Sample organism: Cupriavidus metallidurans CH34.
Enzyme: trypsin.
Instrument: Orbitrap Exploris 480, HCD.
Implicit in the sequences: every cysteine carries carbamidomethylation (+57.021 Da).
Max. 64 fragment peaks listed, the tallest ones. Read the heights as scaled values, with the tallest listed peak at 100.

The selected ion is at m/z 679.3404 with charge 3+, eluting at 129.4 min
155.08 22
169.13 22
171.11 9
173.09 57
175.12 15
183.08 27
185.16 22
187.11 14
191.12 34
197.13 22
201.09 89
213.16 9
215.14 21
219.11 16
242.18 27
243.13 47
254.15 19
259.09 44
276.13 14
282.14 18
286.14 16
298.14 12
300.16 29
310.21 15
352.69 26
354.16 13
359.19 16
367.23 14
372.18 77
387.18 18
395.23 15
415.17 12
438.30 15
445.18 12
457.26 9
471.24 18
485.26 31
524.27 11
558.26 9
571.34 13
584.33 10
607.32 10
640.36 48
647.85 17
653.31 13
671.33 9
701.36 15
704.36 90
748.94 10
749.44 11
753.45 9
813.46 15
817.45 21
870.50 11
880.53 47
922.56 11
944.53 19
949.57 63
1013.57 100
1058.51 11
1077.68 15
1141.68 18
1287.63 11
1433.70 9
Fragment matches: 359.19 [y3]; 701.36 [y6]; 1058.51 [y9]; 1433.70 [y12]; 219.11 [b2]; 276.13 [b3]; 191.12 [a2]
Leading candidate: FAGIDVFDIELDARDPDK (90%)
Error: +4.7 ppm
Matched intensity: 8%
Cleavages seen: 6 of 17
Species: Cupriavidus metallidurans
Observed mass: 2034.999 Da
Order not shown by the fragments: F1-A2, I4-V6, F7-I9, E10-D12, A13-D15, P16-K18
Likely co-fragmented peptide: EAVIEEIIKPVLPAEM[Oxidation]LK, 3+, precursor 680.06. Ions: 201.09 [b2]; 300.16 [b3]; 671.33 [b6]; 704.36 [y6]; 817.45 [y7]; 1013.57 [y9]